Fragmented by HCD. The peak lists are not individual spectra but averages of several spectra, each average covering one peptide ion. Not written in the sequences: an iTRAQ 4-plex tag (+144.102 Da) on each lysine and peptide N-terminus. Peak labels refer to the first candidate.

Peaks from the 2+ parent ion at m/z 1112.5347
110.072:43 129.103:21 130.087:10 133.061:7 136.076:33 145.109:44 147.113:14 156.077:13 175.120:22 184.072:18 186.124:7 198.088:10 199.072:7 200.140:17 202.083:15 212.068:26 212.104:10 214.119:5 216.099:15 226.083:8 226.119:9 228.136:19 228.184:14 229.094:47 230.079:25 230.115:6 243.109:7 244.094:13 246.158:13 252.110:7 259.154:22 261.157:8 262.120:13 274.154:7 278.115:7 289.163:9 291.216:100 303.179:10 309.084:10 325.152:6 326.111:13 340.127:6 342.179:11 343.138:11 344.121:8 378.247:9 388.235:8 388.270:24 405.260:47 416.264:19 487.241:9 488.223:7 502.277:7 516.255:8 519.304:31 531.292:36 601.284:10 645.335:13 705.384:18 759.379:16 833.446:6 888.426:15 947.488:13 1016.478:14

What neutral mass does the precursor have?
That works out to 2223.055 Da: (m/z − 1.00728) × 2.

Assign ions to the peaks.
145.109  cleaved tag
246.158  b1
291.216  y1
303.179  b2
344.121  internal-DNN
388.235  y2-NH3
388.270  a3
405.260  y2
416.264  b3
502.277  y3-NH3
519.304  y3
531.292  b4
645.335  b5
705.384  y4
759.379  b6
833.446  y5
888.426  b7
947.488  y6
1016.478  b8

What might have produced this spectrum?
TGIDNNEQFNNQWNNK
Match probability: 99%
Other contenders: none found

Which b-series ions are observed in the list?
b1, b2, b3, b4, b5, b6, b7 and b8.